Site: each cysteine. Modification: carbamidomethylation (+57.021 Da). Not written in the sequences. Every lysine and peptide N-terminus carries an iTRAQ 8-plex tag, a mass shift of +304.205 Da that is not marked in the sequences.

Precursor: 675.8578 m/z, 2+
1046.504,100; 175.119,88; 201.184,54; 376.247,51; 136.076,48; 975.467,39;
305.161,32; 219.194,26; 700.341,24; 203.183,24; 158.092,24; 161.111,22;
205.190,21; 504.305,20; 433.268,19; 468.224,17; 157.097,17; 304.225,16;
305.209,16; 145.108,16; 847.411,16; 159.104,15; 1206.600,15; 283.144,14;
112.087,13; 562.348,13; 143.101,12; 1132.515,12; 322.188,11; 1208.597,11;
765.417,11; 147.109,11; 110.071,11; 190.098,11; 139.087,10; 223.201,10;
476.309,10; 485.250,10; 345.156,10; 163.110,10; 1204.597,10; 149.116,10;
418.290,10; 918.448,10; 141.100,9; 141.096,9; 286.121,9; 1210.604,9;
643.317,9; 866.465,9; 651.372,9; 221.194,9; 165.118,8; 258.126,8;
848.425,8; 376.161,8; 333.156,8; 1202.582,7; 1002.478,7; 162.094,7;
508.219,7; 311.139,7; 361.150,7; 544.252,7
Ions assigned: 175.119 is y1+, 322.188 is y2+, 485.250 is y3+, 643.317 is y5+, 700.341 is y6+, 847.411 is y7+, 918.448 is y8+, 975.467 is y9+, 376.247 is b1+, 433.268 is b2+, 504.305 is b3+, 651.372 is b4+, 765.417 is b6+, 866.465 is b7+, 158.092 is y1-NH3+, 305.161 is y2-NH3+, 468.224 is y3-NH3+, 476.309 is a3+, 283.144 is int(YF-CO), 311.139 is int(YF), 333.156 is int(GAFG), 112.087 is R-NH3 immonium, 136.076 is Y immonium
Putative peptide: AGAFGGTYFR, probability 99%
Elemental formula: C56[13C]7H91N16[15N]O16 | Monoisotopic mass: 1349.7035 Da | Precursor mass error: -1.8 ppm | Intensity explained: 45% | Bond coverage: 9 of 9 | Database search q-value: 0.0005 | Species: Phaeodactylum tricornutum | Measured neutral mass: 1349.701 Da

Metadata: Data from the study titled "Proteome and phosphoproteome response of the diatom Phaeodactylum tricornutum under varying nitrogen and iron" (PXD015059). The analysed material came from Phaeodactylum tricornutum. The protein sample was treated with trypsin for digestion. Instrument for these spectra: LTQ Orbitrap Velos.